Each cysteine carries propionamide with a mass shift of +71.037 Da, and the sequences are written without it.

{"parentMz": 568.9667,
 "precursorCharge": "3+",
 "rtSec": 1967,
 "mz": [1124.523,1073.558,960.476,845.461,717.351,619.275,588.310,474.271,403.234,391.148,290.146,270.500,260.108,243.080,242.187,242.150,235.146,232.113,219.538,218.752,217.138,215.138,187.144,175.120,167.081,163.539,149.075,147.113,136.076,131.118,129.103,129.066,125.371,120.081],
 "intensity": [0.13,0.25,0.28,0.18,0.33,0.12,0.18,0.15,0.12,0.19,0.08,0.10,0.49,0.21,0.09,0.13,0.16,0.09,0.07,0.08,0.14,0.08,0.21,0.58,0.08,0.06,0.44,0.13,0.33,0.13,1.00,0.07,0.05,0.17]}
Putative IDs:
* MQMLKLDKENAIDR - tentative, 50%
* MQMLKLDKENALDR - tentative, 50%
Identified fragments, assuming the first:
y1+ 175.120
a2+ 232.113
internal-LK 242.187
b2-NH3+ 243.080
b2+ 260.108
y2+ 290.146
b3+ 391.148
y3+ 403.234
y4+ 474.271
y5+ 588.310
y6+ 717.351
y7+ 845.461
y8+ 960.476
y9+ 1073.558

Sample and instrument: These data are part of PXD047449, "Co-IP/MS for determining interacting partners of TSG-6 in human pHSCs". The sample analysed here came from Homo sapiens. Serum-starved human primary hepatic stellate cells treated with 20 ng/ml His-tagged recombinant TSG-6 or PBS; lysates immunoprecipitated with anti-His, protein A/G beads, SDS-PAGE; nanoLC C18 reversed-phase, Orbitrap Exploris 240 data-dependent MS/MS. Sample details: material: primary hepatic stellate cells; treatment: recombinant His-tagged TSG-6; time: 2 h; extract: anti-His tag co-immunoprecipitation. Proteolysis was carried out with trypsin. Fragmentation used: HCD.